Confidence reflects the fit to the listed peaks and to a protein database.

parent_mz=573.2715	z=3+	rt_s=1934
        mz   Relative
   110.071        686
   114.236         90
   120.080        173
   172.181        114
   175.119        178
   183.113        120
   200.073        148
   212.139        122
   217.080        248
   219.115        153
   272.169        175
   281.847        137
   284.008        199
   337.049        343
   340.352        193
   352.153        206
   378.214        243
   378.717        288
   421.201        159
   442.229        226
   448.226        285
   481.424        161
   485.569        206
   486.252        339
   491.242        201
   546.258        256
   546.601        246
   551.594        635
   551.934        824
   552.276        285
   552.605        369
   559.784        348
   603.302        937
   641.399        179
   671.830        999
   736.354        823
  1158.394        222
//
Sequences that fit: {"M[Oxidation]VEHSFSEAQGARPR": "firm, 99%"}
Modifications: oxidation on M1
Monoisotopic mass: 1716.8002 Da
Precursor mass error: -4.4 ppm
Share of listed intensity explained: 57%
Cleavages seen: 8 of 14
Peak identities: 110.071 = imm H, 120.080 = imm F, 175.119 = y1, 183.113 = b2-CH4SO, 217.080 = int. SE, 219.115 = a2, 272.169 = y2, 378.214 = y7 2+, 448.226 = y12 3+, 486.252 = y9 2+, 551.934 = precursor-CH4SO 3+, 559.784 = y10 2+, 603.302 = y11 2+, 671.830 = y12 2+, 736.354 = y13 2+

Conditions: The sample was prepared from Homo sapiens. Fragmented using HCD.